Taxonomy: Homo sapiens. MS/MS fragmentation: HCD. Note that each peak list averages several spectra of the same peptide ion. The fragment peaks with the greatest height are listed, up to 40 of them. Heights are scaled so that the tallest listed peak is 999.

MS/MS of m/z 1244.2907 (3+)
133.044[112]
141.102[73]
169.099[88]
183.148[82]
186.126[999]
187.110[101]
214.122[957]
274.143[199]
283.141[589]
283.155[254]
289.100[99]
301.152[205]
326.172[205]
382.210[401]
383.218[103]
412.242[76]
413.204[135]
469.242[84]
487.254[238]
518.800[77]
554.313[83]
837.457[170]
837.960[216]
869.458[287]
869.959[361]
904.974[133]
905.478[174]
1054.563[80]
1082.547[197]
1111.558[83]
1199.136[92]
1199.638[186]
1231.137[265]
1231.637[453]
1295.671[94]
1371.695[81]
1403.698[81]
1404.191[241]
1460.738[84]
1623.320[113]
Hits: {"NVSVSPIDIGC[+57.0215]QPGAEANIAPM[+15.9949]C[+57.0215]LLANVAHANRVR": "90%"}
Modified residues: carbamidomethylation on C11, oxidation on M22 and carbamidomethylation on C23; Chemical formula: C156H260N50O50S3; Explained intensity: 88%; Bond coverage: 10 of 34; Protein: Keratin, type I cuticular Ha8 (KRT38, O76015); Residues: 22-56; Order not fixed by the main ion series: N1-V2, V4-S5, P6-I9, G10-Q12, P13-I19, P21-L25, N27-V28, A29-R35
Peak labels: 133.044 C(cam) immonium, 141.102 internal-AP-28, 169.099 internal-AP, 186.126 a2, 187.110 internal-VS, 214.122 b2, 274.143 internal-SVS, 283.141 b3-18, 289.100 internal-C[+57.0215]Q, 301.152 b3, 326.172 internal-PID, 382.210 b4-18, 383.218 b4-18 isotope, 412.242 y7(2+), 413.204 internal-SPID, 469.242 b5-18, 487.254 b5, 518.800 y9(2+), 554.313 y10(2+), 837.457 y15-64(2+), 837.960 y15-64(2+) isotope, 869.458 y15(2+), 869.959 y15(2+) isotope, 904.974 y16(2+), 905.478 y16(2+) isotope, 1199.136 y23-64(2+), 1199.638 y23-64(2+) isotope, 1231.137 y23(2+), 1231.637 y23(2+) isotope, 1371.695 y26-64(2+), 1403.698 y26(2+), 1404.191 y26(2+) isotope